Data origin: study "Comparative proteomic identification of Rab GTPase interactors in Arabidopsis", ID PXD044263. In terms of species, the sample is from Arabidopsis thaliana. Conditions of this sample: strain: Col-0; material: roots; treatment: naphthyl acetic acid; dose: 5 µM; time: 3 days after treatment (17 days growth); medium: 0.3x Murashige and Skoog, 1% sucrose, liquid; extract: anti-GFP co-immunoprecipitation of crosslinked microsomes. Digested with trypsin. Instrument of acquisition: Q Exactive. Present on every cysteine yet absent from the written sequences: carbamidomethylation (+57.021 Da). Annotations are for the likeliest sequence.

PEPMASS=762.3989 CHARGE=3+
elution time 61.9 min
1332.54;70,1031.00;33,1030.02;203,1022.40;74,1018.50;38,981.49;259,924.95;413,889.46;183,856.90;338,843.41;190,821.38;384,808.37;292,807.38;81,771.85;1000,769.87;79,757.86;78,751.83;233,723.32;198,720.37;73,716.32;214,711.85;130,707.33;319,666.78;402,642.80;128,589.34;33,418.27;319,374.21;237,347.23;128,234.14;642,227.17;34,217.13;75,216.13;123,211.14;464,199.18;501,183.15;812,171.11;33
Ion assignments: y2 +SK = 234.14 | y3 +I = 347.23 | y4 +A = 418.27 | y13^2 = 769.87 | y14^2 +F = 843.41 | y15^2 +Y = 924.95 | y16^2 +L = 981.49 | y17^2 +P = 1030.02 | b2 +LL = 227.17 | y2-H2O = 216.13 | a2 = 199.18 | internal PLY = 374.21
Peptide call: LLPLYFPRDEHEEEVAISK (prob. 90%)
Mods: none
Elemental formula: C105H161N25O32
Calculated mass: 2284.1739 Da
Mass error: +0.4 ppm
Explained intensity: 36%
Bond coverage: 8 of 18
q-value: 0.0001
Precursor neutral mass: 2284.175 Da
Residues the ladder does not order: P7-V15, S18-K19